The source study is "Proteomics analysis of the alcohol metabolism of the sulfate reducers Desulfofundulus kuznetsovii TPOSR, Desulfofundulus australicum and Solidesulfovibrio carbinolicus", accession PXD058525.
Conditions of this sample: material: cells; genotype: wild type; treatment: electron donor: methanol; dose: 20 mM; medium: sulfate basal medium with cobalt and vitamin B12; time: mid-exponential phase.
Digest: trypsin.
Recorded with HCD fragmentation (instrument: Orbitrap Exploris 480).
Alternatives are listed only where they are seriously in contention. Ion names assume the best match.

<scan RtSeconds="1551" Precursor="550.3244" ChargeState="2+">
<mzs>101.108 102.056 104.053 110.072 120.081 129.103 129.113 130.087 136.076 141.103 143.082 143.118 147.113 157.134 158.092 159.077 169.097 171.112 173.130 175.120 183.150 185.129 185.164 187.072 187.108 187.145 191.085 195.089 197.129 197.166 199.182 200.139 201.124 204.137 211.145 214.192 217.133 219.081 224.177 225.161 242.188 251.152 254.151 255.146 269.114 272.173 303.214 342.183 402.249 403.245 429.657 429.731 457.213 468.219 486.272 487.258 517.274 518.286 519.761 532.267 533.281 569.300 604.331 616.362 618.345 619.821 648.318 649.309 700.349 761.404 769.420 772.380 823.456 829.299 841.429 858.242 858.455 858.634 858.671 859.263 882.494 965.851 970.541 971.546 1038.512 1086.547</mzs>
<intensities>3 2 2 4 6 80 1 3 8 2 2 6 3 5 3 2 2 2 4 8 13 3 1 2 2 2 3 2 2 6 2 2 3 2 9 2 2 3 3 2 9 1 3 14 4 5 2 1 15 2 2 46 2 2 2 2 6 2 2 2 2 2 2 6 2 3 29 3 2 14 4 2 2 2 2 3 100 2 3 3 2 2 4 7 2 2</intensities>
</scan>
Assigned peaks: y1 at 175.120; y4 at 402.249; y5 at 517.274; y6 at 648.318; y7 at 761.404; y8 at 858.455; y8(2+) at 429.731; y9 at 971.546; y9(2+) at 486.272; b2 at 242.188; y1-17 at 158.092; y8-17 at 841.429; b2-18 at 224.177; b2-17 at 225.161; a1 at 101.108; a2 at 214.192; int. IP-28 at 183.150; int. IP at 211.145; int. PLMD at 457.213; imm(M) at 104.053; imm(R) at 129.113
Best match: KIPLMDGIGR - 0.99
Modified residues: none
Molecular formula: C48H86N14O13S
Monoisotopic mass: 1098.6219 Da
Precursor error: +11.2 ppm
Intensity explained: 51%
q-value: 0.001
Protein match: Cation:proton antiporter (C3Y92_12770, A0A4P6HLM9)
Location: 371-380
Observed mass: 1098.634 Da